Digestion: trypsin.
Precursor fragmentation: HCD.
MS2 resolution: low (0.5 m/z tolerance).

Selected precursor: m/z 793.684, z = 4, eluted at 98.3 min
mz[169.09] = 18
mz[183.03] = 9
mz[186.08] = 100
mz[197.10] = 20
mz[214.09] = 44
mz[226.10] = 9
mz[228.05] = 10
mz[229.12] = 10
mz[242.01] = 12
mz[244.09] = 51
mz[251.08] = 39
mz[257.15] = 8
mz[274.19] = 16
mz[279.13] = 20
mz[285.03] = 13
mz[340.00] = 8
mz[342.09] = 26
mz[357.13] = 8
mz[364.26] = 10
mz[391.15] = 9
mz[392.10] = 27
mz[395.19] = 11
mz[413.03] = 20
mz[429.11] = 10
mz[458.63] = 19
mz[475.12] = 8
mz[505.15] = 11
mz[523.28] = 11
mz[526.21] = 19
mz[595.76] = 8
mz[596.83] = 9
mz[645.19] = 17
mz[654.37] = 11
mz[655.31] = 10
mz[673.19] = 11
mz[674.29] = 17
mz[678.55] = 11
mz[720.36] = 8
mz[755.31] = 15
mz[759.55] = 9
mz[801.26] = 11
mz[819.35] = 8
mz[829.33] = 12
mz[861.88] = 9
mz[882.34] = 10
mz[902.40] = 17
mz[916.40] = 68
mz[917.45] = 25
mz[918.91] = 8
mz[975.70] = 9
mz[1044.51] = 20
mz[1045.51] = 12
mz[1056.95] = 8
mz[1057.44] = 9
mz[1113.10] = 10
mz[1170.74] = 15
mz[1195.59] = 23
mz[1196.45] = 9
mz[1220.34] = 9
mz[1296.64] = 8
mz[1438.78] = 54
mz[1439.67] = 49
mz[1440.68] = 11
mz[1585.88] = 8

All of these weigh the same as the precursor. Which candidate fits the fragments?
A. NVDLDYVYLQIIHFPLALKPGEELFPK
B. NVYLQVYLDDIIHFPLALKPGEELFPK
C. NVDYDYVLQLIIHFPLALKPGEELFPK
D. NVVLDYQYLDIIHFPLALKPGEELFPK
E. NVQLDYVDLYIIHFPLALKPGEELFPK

E

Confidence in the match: secure
Ion assignments:
244.09 y2
391.15 y3
819.35 y7
916.40 y8
1044.51 y9
1438.78 y13
720.36 y13++
1585.88 y14
861.88 y15++
918.91 y16++
1056.95 y18++
1113.10 y19++
1170.74 y20++
1220.34 y21++
214.09 b2
342.09 b3
226.10 y2-H2O
801.26 y7-H2O
197.10 b2-NH3
186.08 a2
1195.59 a10
917.45 y8 isotope
1045.51 y9 isotope
1439.67 y13 isotope